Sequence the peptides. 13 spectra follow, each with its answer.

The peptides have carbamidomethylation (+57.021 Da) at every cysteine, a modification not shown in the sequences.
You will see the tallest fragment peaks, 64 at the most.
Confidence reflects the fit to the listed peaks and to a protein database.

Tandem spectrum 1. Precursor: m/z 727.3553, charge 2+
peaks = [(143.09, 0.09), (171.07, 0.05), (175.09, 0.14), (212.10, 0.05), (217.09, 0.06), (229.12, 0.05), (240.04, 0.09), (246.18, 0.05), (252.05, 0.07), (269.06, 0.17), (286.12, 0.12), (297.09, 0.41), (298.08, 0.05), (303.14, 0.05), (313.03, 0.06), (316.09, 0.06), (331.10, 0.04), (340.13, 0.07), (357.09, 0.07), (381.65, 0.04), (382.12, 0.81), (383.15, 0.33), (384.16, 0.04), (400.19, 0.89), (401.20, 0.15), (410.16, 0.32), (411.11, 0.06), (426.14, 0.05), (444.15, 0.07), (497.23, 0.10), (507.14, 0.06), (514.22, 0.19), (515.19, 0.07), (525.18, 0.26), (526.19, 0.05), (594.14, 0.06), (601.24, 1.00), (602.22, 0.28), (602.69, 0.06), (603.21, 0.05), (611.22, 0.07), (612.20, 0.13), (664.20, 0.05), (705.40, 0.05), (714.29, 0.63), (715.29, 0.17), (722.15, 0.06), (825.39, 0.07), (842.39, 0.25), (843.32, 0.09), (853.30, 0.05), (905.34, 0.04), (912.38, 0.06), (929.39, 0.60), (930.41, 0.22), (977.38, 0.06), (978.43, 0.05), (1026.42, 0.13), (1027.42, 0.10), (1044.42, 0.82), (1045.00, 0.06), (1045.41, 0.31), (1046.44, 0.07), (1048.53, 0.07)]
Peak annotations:
- y1, 175.09
- y2, 246.18
- y3, 303.14
- y4, 400.19
- y5, 514.22
- y6, 601.24
- y7, 714.29
- y8, 842.39
- y9, 929.39
- y10, 1044.42
- b3, 240.04
- b4, 297.09
- b5, 410.16
- b6, 525.18
- b7, 612.20
- b9, 853.30
- y2-NH3, 229.12
- y3-NH3, 286.12
- b6-H2O, 507.14
- b7-H2O, 594.14
- a3, 212.10
- a4, 269.06
- y4-H2O or a5, 382.12
- a6 or y5-NH3, 497.23
- y10-H2O or a11, 1026.42
- y4 M+1, 401.20
- b5 M+1, 411.11
- y5 M+1, 515.19
- b6 M+1, 526.19
- y6 M+1, 602.22
- y7 M+1, 715.29
- y8 M+1, 843.32
- y9 M+1, 930.41
Top hit: (-17.03)-QGAGIDSQISNPGAR
Match confidence: 99%
PTMs: cyclisation to pyroglutamate on the N-terminus | Explained intensity: 78% | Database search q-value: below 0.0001 | Measured neutral mass: 1452.696 Da | Order not fixed by the main ion series: Q1-A3

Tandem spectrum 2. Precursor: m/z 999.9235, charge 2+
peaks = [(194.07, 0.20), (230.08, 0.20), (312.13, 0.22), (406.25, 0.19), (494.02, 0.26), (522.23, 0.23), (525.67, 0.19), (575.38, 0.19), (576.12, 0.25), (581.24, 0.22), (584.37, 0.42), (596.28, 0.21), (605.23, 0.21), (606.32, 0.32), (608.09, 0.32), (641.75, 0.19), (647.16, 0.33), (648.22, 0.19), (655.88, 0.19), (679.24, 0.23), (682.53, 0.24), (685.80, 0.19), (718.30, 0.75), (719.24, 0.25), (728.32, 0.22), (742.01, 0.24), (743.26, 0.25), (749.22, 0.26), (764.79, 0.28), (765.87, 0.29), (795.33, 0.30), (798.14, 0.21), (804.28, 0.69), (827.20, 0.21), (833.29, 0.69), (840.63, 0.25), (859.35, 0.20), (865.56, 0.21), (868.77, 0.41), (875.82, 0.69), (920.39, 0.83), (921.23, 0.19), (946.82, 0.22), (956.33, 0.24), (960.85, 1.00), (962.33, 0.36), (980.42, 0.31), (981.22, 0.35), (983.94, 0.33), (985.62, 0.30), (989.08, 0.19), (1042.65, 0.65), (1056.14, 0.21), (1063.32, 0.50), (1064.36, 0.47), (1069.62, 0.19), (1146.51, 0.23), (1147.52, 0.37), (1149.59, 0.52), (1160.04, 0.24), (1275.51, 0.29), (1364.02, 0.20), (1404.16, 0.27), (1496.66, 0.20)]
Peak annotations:
- y4, 576.12
- y5, 647.16
- y6, 718.30
- y7, 833.29
- y8, 980.42
- y14 2+, 868.77
- b5, 596.28
- y6 M+1, 719.24
Top hit: FDIGYEM(+15.99)M(+15.99)FDAAQCIR
Match confidence: 90%
PTMs: oxidation on M7 and oxidation on M8 | Explained intensity: 16% | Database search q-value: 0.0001 | Source protein: Glycine amidinotransferase (Tery_3130, Q10ZR4) | Protein positions: 199-214 | Measured neutral mass: 1997.832 Da | Order not fixed by the main ion series: F1-D2, I3-Y5, E6-M8, Q13-R16

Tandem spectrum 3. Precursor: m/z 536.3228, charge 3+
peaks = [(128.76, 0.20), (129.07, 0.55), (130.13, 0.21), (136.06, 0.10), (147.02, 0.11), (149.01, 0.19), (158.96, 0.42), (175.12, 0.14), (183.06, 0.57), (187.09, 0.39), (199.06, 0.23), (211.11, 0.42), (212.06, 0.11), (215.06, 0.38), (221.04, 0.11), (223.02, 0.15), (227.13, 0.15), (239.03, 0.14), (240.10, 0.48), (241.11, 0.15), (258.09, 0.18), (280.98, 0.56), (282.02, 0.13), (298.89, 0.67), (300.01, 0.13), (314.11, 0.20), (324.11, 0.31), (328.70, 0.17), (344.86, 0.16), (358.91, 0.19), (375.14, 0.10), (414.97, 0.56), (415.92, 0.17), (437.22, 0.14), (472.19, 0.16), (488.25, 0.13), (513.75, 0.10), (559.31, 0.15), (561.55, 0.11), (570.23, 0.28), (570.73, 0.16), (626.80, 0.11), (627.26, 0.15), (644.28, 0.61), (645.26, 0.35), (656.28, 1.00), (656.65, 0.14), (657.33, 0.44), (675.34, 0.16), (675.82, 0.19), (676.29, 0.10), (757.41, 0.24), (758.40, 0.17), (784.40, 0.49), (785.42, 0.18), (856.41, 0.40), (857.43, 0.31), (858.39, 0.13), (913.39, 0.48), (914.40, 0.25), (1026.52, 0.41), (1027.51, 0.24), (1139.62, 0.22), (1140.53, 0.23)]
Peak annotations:
- y1, 175.12
- y3, 375.14
- y4, 488.25
- y5, 559.31
- y6, 656.28
- y6 2+, 328.70
- y7, 784.40
- y8, 913.39
- y9, 1026.52
- y9 2+, 513.75
- y10, 1139.62
- y10 2+, 570.23
- y11 2+, 627.26
- y12 2+, 675.82
- b2, 258.09
- b2-H2O, 240.10
- y7 M+1, 785.42
- y8 M+1, 914.40
- y9 M+1, 1027.51
Top hit: EQPIILEKPAILSR
Match confidence: 99%
PTMs: none | Explained intensity: 32% | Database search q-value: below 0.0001 | Source protein: Chromosome segregation ATPase-like protein (Tery_1351, Q116B0) | Protein positions: 10-23 | Measured neutral mass: 1605.947 Da | Order not fixed by the main ion series: E1-Q2, L12-S13

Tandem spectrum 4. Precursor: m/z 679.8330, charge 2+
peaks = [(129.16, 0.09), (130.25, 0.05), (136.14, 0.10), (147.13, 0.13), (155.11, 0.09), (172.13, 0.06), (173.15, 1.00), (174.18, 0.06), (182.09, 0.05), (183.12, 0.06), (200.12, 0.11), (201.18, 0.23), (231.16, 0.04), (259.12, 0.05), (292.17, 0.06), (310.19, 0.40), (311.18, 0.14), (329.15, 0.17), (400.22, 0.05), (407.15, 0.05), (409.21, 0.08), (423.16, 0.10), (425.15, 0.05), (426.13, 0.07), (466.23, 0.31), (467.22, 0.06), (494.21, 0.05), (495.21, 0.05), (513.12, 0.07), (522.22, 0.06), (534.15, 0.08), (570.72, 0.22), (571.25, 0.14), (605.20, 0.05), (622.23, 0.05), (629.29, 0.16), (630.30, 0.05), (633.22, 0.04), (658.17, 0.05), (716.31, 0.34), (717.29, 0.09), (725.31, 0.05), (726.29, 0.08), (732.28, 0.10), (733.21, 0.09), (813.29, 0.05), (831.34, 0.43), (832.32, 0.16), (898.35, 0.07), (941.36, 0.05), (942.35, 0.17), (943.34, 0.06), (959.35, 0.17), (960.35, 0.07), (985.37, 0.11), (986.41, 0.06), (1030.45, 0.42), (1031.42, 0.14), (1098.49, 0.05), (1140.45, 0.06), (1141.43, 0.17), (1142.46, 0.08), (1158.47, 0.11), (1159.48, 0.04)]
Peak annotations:
- y1, 147.13
- y2, 310.19
- y3, 409.21
- y4, 466.23
- y5, 629.29
- y6, 716.31
- y7, 831.34
- y8, 959.35
- y9, 1030.45
- y10, 1158.47
- b2, 201.18
- b3, 329.15
- b4, 400.22
- y1-H2O, 129.16
- y2-H2O, 292.17
- y7-H2O, 813.29
- y8-H2O, 941.36
- y8-NH3, 942.35
- y10-H2O, 1140.45
- y10-NH3, 1141.43
- y10-H2O 2+, 570.72
- b2-H2O, 183.12
- a2, 173.15
- imm Y, 136.14
- y4 M+1, 467.22
- y5 M+1, 630.30
- y6 M+1, 717.29
- y7 M+1, 832.32
- y8-NH3 M+1, 943.34
- y8 M+1, 960.35
- y10-NH3 M+1, 1142.46
- y10 M+1, 1159.48
Top hit: SIQAQDSYGVYK
Match confidence: 99%
PTMs: none | Explained intensity: 71% | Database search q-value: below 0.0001 | Source protein: ORF2 (Tery_4141, Q9KJL5) | Protein positions: 25-36 | Measured neutral mass: 1357.651 Da | Order not fixed by the main ion series: S1-I2

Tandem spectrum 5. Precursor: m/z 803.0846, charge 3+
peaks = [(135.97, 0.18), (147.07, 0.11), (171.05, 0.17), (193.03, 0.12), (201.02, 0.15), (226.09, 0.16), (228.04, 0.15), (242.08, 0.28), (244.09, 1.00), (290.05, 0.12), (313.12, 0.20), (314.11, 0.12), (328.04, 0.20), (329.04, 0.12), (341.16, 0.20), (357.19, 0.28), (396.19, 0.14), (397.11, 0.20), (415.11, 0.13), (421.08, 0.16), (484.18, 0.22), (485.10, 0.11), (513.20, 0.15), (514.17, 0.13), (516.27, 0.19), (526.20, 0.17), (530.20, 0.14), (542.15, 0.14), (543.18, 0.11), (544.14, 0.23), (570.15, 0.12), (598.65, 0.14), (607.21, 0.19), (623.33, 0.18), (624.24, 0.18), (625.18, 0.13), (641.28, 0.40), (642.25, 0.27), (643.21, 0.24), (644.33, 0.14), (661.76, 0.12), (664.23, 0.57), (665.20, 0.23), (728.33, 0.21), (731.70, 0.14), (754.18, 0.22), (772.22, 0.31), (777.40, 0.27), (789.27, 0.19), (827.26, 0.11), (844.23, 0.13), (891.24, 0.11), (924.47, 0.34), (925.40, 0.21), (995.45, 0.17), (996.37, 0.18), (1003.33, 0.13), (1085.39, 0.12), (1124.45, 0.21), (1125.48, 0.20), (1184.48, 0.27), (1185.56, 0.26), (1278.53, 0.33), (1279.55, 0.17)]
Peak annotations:
- y1, 147.07
- y2, 244.09
- y3, 357.19
- y5, 607.21
- y6, 664.23
- y7, 777.40
- y8, 924.47
- y9, 995.45
- y10, 1124.45
- b2, 171.05
- b3, 242.08
- b4, 341.16
- b6, 513.20
- b7, 641.28
- b12, 1184.48
- y2-H2O, 226.09
- b7-H2O, 623.33
- b7-NH3, 624.24
- a4, 313.12
- imm Y, 135.97
- y6 M+1, 665.20
- y8 M+1, 925.40
Top hit: LGAVTAQPTESEVEAFLGSYLPK
Match confidence: 99%
PTMs: none | Explained intensity: 46% | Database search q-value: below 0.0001 | Source protein: PfkB (Tery_2734, Q111A6) | Protein positions: 304-326 | Measured neutral mass: 2406.232 Da | Order not fixed by the main ion series: L1-G2, T5-A6, P8-E12, S19-Y20

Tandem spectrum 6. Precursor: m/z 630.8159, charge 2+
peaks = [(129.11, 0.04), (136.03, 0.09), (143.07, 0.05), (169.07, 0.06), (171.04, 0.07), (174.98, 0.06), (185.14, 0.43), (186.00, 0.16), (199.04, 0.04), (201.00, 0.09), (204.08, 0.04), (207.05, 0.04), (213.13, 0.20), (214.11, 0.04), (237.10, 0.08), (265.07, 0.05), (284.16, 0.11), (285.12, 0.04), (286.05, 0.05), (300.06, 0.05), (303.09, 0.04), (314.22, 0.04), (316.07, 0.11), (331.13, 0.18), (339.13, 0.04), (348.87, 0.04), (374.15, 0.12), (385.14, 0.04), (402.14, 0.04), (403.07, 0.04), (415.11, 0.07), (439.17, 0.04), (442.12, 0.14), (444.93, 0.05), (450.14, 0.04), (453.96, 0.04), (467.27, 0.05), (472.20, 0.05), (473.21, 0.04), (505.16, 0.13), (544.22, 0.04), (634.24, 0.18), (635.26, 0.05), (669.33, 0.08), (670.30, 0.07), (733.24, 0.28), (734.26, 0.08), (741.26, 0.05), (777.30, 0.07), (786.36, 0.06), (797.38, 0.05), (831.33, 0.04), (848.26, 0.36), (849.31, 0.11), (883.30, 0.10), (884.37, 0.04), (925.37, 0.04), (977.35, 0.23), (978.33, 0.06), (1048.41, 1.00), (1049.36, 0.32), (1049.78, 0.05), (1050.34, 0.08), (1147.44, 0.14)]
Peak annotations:
- y1, 174.98
- y3, 303.09
- y4, 374.15
- y5, 505.16
- y6, 634.24
- y7, 733.24
- y8, 848.26
- y9, 977.35
- y10, 1048.41
- y11, 1147.44
- b2, 213.13
- b3, 284.16
- y3-NH3, 286.05
- y8-NH3, 831.33
- a2, 185.14
- a4, 385.14
- y6 M+1, 635.26
- y7 M+1, 734.26
- y8 M+1, 849.31
- y9 M+1, 978.33
- y10 M+1, 1049.36
Top hit: IVAEDVEMAAGR
Match confidence: 99%
PTMs: none | Explained intensity: 60% | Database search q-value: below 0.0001 | Source protein: Dihydrolipoamide acetyltransferase component of pyruvate dehydrogenase complex (Tery_1831, Q114I7) | Protein positions: 159-170 | Measured neutral mass: 1259.617 Da | Order not fixed by the main ion series: A10-G11

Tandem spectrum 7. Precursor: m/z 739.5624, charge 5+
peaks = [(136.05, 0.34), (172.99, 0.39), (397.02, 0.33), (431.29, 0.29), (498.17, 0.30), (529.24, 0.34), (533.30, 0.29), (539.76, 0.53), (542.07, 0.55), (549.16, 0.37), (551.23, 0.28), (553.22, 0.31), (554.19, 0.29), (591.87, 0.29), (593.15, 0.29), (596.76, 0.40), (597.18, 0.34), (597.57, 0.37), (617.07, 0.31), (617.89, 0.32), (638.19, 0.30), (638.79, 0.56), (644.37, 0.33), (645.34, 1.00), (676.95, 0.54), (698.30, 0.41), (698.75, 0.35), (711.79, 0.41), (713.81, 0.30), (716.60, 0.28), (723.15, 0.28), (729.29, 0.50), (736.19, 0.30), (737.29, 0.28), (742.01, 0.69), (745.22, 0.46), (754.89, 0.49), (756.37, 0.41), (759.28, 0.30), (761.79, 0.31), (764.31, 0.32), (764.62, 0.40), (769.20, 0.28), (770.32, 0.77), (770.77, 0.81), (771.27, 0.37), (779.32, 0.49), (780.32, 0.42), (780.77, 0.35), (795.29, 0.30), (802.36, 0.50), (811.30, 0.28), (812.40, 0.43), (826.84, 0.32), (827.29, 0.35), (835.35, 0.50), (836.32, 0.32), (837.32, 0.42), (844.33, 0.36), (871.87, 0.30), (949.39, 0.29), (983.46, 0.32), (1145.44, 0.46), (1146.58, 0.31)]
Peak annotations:
- y4, 549.16
- y7, 835.35
- y9, 1145.44
- b5, 593.15
- b9 2+, 539.76
- imm Y, 136.05
- y7 M+1, 836.32
- y9 M+1, 1146.58
Top hit: KLTLHDQELNYDSLVIATGVSHNYFGNDWSEK
Match confidence: 90%
PTMs: none | Explained intensity: 12% | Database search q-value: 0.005 | Source protein: NADH:ubiquinone reductase (non-electrogenic) (Tery_2062, Q113M1) | Protein positions: 99-130 | Measured neutral mass: 3692.776 Da | Order not fixed by the main ion series: K1-H5, D6-L9, N10-N23, Y24-F25, G26-D28, W29-K32

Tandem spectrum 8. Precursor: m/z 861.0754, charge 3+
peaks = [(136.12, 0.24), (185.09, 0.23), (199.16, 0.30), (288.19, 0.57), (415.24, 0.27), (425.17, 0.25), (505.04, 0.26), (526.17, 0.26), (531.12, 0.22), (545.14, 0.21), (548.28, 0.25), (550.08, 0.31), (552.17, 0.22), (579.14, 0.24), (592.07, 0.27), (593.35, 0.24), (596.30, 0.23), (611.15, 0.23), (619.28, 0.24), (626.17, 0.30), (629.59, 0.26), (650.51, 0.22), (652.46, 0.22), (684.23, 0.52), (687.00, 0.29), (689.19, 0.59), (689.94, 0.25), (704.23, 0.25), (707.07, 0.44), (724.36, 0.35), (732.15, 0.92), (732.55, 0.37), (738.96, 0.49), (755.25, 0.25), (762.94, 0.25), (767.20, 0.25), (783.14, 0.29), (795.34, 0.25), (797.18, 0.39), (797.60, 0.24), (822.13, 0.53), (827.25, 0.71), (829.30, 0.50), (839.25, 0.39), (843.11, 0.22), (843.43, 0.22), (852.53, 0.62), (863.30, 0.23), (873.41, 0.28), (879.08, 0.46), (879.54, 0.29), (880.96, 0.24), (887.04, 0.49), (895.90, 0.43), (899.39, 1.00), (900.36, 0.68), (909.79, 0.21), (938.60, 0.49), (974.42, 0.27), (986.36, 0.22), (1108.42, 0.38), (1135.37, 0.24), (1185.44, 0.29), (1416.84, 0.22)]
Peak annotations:
- y2, 288.19
- y3, 425.17
- y5, 593.35
- y6, 724.36
- y7, 839.25
- y9 2+, 526.17
- y10, 1108.42
- y11 2+, 619.28
- y14 2+, 767.20
- y21 2+, 1185.44
- b7-H2O, 755.25
- a2, 185.09
- b16-NH3 2+ or b16-H2O 2+, 863.30
- imm Y, 136.12
Top hit: LVPEGNYYIHSAEGPDDMPAHIR
Match confidence: 99%
PTMs: none | Explained intensity: 19% | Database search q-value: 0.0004 | Source protein: Secondary thiamine-phosphate synthase enzyme (Tery_4457, Q10WD0) | Protein positions: 70-92 | Measured neutral mass: 2580.204 Da | Order not fixed by the main ion series: L1-V2, P3-I9, H10-A12, P15-D16, P19-A20, I22-R23

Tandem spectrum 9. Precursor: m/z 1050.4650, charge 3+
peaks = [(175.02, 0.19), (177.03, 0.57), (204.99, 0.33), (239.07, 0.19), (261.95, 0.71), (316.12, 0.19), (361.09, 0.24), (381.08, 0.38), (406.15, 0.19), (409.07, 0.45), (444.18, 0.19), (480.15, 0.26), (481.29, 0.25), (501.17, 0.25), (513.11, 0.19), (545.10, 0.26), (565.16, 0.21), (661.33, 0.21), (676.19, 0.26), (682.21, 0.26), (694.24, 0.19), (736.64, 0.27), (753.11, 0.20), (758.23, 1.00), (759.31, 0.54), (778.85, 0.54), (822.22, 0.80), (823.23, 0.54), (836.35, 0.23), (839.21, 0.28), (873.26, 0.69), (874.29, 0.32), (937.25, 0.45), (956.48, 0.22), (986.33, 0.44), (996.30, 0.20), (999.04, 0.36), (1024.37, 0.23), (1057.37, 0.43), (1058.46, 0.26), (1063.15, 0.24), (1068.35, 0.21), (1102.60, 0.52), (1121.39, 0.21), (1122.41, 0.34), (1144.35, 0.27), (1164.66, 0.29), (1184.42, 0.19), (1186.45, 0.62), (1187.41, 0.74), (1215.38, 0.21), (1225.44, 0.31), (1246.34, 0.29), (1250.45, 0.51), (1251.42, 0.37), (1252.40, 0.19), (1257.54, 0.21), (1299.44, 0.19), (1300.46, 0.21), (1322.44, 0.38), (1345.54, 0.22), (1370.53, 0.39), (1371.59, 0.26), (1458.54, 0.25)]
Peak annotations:
- y1, 175.02
- y4, 565.16
- y5, 694.24
- y7, 822.22
- y8, 937.25
- y10, 1121.39
- y11, 1250.45
- y22 2+, 1257.54
- b2, 204.99
- b3, 261.95
- b4, 409.07
- b21 2+, 1164.66
- y3-H2O, 361.09
- y5-H2O, 676.19
- y12-H2O, 1345.54
- a2, 177.03
- a4, 381.08
- a5, 480.15
- y12 2+ or y18-H2O 3+, 682.21
- y7 M+1, 823.23
- y11 M+1, 1251.42
Top hit: GFGFVEM(+15.99)SSENEEQKAIEALDGAEWM(+15.99)GR
Match confidence: 90%
PTMs: oxidation on M7 and oxidation on M26 | Explained intensity: 35% | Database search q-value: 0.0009 | Source protein: RNA-binding region RNP-1 (Tery_4702, Q10VQ9) | Protein positions: 43-70 | Measured neutral mass: 3148.373 Da | Order not fixed by the main ion series: G1-F2, V5-E6, M7-I17, A19-L20, G22-A23, W25-G27

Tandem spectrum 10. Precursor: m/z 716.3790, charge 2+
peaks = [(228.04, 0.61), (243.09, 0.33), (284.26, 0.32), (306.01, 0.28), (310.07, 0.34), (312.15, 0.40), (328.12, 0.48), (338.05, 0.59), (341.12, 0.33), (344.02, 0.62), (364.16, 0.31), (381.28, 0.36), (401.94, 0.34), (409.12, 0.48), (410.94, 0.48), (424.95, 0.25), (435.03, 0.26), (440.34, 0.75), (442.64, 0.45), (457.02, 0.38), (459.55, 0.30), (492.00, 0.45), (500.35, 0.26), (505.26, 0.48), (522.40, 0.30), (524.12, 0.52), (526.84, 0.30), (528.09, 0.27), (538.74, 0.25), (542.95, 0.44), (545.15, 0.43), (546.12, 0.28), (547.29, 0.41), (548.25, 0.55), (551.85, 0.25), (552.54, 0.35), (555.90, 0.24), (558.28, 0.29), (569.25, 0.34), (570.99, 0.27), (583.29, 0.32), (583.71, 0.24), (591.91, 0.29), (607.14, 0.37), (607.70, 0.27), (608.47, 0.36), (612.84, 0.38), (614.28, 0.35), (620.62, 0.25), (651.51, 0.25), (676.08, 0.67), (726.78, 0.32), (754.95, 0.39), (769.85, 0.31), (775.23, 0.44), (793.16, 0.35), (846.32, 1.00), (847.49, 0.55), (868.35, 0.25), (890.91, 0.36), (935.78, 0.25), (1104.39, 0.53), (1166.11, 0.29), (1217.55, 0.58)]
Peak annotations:
- y5, 547.29
- y6, 676.08
- y7, 775.23
- y8, 846.32
- y10, 1104.39
- y11, 1217.55
- b3, 328.12
- b4, 457.02
- b3-H2O, 310.07
- a5, 558.28
- y8 M+1, 847.49
Top hit: ITLEEAVEALMGR
Match confidence: 99%
PTMs: none | Explained intensity: 23% | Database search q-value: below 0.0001 | Source protein: Glycerol-3-phosphate dehydrogenase [NAD(P)+] (gpsA, Q114K6) | Protein positions: 313-325 | Measured neutral mass: 1430.743 Da | Order not fixed by the main ion series: I1-T2, A9-R13

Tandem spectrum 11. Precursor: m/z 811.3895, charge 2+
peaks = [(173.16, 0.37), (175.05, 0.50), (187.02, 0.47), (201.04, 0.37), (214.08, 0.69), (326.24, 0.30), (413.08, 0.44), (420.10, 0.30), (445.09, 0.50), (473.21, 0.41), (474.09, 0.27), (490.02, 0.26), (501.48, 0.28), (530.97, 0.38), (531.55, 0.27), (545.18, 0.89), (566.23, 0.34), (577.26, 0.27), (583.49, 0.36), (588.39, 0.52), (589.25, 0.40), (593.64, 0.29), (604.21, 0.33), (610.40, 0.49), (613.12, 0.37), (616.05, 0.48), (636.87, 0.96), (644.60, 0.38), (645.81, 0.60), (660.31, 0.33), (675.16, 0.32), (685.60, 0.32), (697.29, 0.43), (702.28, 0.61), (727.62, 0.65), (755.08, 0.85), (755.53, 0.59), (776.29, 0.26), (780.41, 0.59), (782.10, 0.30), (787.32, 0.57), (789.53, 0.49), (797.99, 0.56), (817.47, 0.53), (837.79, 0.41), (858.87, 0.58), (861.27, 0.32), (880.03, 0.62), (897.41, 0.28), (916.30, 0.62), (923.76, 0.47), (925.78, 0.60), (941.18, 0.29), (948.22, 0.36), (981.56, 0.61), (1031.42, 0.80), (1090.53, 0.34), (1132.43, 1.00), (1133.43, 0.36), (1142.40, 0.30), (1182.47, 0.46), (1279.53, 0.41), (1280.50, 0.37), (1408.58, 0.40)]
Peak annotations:
- y1, 175.05
- y4, 545.18
- y6, 787.32
- y7, 916.30
- y8, 1031.42
- y9, 1132.43
- y10, 1279.53
- y11, 1408.58
- b2, 214.08
- b4, 490.02
- y9 M+1, 1133.43
- y10 M+1, 1280.50
Top hit: VNEFTDEELEQLR
Match confidence: 99%
PTMs: none | Explained intensity: 23% | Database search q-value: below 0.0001 | Source protein: DUF1822 family protein (Tery_0525, Q118U7) | Protein positions: 230-242 | Measured neutral mass: 1620.764 Da | Order not fixed by the main ion series: V1-N2, E8-L9, E10-L12

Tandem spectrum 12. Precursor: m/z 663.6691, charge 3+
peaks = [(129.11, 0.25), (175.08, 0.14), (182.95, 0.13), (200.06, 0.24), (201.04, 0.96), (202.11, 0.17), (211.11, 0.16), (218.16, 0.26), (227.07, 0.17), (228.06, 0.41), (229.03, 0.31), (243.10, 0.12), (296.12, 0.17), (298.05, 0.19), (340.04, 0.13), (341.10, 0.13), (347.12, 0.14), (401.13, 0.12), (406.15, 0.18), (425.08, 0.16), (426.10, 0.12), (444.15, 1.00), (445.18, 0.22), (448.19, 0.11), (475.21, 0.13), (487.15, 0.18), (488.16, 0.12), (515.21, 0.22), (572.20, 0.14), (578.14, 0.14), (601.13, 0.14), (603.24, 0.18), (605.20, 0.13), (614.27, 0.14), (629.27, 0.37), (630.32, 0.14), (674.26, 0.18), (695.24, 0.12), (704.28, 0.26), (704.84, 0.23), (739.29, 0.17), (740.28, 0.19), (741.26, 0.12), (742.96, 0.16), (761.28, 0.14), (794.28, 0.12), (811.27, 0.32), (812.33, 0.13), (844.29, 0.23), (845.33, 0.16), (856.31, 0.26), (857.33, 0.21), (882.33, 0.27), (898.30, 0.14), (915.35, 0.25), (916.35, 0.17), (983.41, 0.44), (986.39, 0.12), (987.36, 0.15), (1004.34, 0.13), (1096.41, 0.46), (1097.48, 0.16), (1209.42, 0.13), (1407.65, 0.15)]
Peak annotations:
- y2, 218.16
- y3, 347.12
- y4, 444.15
- y5, 515.21
- y6, 629.27
- y8, 844.29
- y9, 915.35
- y10, 986.39
- y13 2+, 695.24
- b4, 487.15
- b7, 856.31
- y1-H2O, 129.11
- y2-H2O, 200.06
- y7-H2O, 739.29
- y7-NH3, 740.28
- y14-H2O 2+, 742.96
- b2-H2O, 211.11
- b3-H2O, 340.04
- a2, 201.04
- a5, 572.20
- y4 M+1, 445.18
- y6 M+1, 630.32
- y8 M+1, 845.33
- y9 M+1, 916.35
Top hit: DLEELKQFAASQNAPEAK
Match confidence: 99%
PTMs: none | Explained intensity: 46% | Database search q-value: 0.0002 | Source protein: oligopeptidase A (Tery_4649, Q10VV5) | Protein positions: 320-337 | Measured neutral mass: 1987.985 Da | Order not fixed by the main ion series: D1-E4, K6-Q7, S11-Q12, A17-K18

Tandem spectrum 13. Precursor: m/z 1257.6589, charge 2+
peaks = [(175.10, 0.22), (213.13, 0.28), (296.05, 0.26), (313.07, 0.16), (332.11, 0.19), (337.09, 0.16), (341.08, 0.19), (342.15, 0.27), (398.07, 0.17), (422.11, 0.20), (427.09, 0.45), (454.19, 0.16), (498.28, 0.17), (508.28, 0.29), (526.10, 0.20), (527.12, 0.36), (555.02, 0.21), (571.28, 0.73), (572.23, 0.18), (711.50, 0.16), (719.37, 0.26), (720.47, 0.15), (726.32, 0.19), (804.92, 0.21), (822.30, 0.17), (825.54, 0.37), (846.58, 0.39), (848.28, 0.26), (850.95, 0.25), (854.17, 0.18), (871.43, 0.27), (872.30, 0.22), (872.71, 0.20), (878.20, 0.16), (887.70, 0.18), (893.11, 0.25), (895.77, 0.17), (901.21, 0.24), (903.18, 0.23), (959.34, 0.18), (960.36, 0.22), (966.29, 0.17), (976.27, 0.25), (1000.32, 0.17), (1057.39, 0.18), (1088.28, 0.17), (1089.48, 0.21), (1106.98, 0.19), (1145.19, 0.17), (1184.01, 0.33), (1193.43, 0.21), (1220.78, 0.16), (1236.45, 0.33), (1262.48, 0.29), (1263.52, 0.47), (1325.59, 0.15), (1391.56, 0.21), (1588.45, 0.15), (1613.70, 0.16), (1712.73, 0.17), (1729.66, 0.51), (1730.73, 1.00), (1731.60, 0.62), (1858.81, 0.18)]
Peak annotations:
- y1, 175.10
- y5, 571.28
- y7, 846.58
- y8, 959.34
- y9, 1088.28
- y11, 1262.48
- y12, 1391.56
- y15, 1729.66
- b2, 213.13
- b3, 342.15
- y15-NH3, 1712.73
- b5-H2O, 526.10
- y5 M+1, 572.23
Top hit: VIETTIQPQLESSELFQPTPTR
Match confidence: 90%
PTMs: none | Explained intensity: 23% | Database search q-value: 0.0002 | Source protein: RNA polymerase sigma factor SigA (sigA, Q10UV2) | Protein positions: 7-28 | Measured neutral mass: 2513.303 Da | Order not fixed by the main ion series: V1-I2, T4-Q7, P8-L10, F16-Q17, P18-T21

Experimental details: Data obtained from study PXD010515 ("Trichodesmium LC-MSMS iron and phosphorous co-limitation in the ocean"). Source species: Trichodesmium erythraeum IMS101. Sample details: strain: IMS101. The digestion used trypsin. Spectra from Orbitrap Fusion. Fragment tolerance: 0.5 m/z.